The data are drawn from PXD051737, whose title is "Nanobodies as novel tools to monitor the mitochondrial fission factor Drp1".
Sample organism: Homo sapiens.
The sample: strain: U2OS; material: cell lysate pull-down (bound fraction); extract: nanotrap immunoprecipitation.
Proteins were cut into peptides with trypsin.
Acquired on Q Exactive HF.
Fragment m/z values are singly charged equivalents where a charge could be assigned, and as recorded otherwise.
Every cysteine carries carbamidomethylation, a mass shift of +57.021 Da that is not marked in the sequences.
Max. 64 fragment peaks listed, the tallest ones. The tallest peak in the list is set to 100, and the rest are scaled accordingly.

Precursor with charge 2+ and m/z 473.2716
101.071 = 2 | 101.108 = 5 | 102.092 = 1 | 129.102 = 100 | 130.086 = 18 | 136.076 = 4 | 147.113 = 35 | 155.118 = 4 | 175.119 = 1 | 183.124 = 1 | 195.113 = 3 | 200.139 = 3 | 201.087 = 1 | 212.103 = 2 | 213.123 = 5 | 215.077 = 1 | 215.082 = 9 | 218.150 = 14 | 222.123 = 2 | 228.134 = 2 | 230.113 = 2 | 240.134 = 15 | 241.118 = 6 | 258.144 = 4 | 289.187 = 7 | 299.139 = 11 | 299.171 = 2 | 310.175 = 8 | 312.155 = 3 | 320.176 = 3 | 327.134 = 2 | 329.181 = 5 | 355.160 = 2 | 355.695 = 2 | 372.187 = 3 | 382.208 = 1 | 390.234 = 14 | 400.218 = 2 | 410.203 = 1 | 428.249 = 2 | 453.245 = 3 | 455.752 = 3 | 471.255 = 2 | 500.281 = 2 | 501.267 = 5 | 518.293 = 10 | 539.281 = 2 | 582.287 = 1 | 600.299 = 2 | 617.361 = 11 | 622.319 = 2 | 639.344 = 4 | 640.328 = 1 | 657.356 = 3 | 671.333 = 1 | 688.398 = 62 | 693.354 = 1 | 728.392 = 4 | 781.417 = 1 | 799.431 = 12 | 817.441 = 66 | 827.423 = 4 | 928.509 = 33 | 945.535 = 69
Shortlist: {"KEAVQTAAK": "99%"}
Modified residues: none
Chemical formula: C40H72N12O14
Error: -0.5 ppm
Bond coverage: 8 of 8
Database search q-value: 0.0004
Organism: Homo sapiens
Neutral mass: 944.529 Da
Peaks accounted for:
101.071,immonium Q
101.108,a1
129.102,y1-H2O
130.086,y1-NH3
147.113,y1
200.139,y2-H2O
201.087,int(EA)
212.103,int(QT-H2O)
218.150,y2
228.134,int(VQ)
230.113,int(QT)
240.134,b2-H2O
241.118,b2-NH3
258.144,b2
289.187,y3
299.171,int(AVQ)
312.155,b3-NH3
320.176,b6-H2O 2+
329.181,b3
355.695,b7-H2O 2+
372.187,int(QTAA)
390.234,y4
400.218,b8 2+
428.249,b4
500.281,y5-H2O
501.267,y5-NH3
518.293,y5
539.281,b5-NH3
617.361,y6
639.344,b6-H2O
640.328,b6-NH3
657.356,b6
688.398,y7
728.392,b7
781.417,b8-H2O
799.431,b8
817.441,y8
945.535,precursor